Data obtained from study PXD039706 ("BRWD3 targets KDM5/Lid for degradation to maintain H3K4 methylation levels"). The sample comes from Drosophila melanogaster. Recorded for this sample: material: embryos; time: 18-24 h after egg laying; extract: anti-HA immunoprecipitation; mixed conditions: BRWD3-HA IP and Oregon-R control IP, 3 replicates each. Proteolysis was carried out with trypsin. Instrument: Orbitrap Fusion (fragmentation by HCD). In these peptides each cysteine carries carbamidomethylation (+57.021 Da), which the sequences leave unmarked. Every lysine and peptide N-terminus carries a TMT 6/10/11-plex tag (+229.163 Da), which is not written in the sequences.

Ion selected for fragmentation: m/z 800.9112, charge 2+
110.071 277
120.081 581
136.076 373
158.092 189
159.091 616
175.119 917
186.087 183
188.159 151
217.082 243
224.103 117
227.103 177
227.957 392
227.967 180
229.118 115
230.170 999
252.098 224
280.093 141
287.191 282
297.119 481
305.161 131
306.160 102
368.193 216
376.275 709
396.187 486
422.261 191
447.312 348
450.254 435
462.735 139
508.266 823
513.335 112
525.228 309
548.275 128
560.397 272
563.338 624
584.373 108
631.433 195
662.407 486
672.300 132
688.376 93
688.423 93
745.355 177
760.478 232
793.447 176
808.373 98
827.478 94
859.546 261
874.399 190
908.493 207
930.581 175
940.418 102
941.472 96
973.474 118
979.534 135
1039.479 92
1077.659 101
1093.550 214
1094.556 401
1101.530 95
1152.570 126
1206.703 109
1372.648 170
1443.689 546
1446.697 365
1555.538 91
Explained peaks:
m/z 175.119: y1
m/z 508.266: y3
m/z 808.373: y6
m/z 287.191: b1
m/z 450.254: b2
m/z 563.338: b3
m/z 662.407: b4
m/z 793.447: b5
m/z 1093.550: b8
m/z 158.092: y1-NH3
m/z 305.161: y2-NH3
m/z 422.261: a2
m/z 120.081: imm. F
m/z 136.076: imm. Y
m/z 159.091: imm. W
m/z 230.170: intact tag
Ranking:
1. GYLVMNADWFR - 99%
Chemical formula: C72[13C]4H110N17[15N]O18S | Theoretical neutral mass: 1599.8071 Da | Error: +0.5 ppm | Explained intensity: 42% | Cleavages seen: 7 of 10 | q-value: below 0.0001 | Protein: Bleomycin hydrolase (Dmel\CG1440, X2JEJ0) | Stretches of unproven order: N6-D8, W9-F10